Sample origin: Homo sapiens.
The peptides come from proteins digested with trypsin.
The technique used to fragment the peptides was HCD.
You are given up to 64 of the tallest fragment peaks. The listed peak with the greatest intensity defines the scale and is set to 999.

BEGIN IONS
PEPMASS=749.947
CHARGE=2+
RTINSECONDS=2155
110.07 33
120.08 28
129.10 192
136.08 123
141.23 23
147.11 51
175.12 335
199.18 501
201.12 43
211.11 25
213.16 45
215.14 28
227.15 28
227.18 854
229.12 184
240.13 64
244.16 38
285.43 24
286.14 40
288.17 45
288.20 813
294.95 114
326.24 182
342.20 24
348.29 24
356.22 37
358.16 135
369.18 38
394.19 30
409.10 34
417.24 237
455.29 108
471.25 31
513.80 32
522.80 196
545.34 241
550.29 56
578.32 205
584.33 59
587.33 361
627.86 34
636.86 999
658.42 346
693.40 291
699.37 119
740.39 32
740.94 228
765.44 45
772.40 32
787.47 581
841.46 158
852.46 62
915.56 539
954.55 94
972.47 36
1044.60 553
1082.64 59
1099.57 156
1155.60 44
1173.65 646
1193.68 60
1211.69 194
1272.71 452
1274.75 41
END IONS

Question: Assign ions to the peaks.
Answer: 175.12 y1 +R | 288.20 y2 +I | 417.24 y3 +E | 545.34 y4 +K | 658.42 y5 +L | 787.47 y6 +E | 915.56 y7 +K | 1044.60 y8 +E | 522.80 y8^2 | 1173.65 y9 +E | 587.33 y9^2 | 1272.71 y10 +V | 636.86 y10^2 | 693.40 y11^2 +L | 227.18 b2 +LL | 326.24 b3 +V | 455.29 b4 +E | 584.33 b5 +E | 841.46 b7 +KE | 954.55 b8 +L | 1082.64 b9 +K | 1211.69 b10 +E | 513.80 y8-H2O^2 | 578.32 y9-H2O^2 | 627.86 y10-H2O^2 | 1193.68 b10-H2O | 199.18 a2 | 740.94 precursor-H2O^2 | 201.12 int. VE-CO | 211.11 int. VE-H2O | 213.16 int. LV | 229.12 int. VE | 342.20 int. LVE | 358.16 int. VEE | 471.25 int. LVEE

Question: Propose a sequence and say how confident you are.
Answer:
  LLVEEKELKEIR: 99%

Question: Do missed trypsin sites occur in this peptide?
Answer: No cut occurred after K6 and K9, so the count is 2.

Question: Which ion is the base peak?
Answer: Identity of m/z 636.86: y10^2 - the last 10 residues (VEEKELKEIR), charge 2+.

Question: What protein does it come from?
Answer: 3 beta-hydroxysteroid dehydrogenase/Delta 5-->4-isomerase type 2 (HSD3B2, P26439), residues 21 to 32.

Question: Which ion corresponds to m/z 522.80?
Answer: It is y8^2 at m/z 522.80: the last 8 residues (EKELKEIR), charge 2+.